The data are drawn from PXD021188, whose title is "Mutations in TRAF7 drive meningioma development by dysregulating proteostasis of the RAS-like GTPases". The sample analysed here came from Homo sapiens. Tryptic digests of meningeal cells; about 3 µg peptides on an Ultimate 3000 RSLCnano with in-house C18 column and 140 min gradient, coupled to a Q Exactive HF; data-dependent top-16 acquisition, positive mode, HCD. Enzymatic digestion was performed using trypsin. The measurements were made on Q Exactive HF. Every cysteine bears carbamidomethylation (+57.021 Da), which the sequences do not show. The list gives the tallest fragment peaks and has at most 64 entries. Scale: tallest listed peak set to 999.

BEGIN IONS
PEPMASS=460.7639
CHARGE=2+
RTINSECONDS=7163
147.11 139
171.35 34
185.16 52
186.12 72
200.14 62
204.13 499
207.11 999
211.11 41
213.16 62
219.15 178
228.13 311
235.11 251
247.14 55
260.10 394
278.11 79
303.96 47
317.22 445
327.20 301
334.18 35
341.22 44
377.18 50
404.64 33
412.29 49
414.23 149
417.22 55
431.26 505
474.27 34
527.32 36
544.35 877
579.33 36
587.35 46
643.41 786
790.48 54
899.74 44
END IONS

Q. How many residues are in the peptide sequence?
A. Residues: 9.

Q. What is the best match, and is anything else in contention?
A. AALAYNLGK
How sure: very high, 98%

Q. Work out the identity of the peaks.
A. y(1) 147.11 | y(2) 204.13 | y(3) 317.22 | y(4) 431.26 | b(4) 327.20 | y(2)-H2O 186.12 | y(4)-NH3 414.23

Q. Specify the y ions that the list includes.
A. y1, y2, y3 and y4.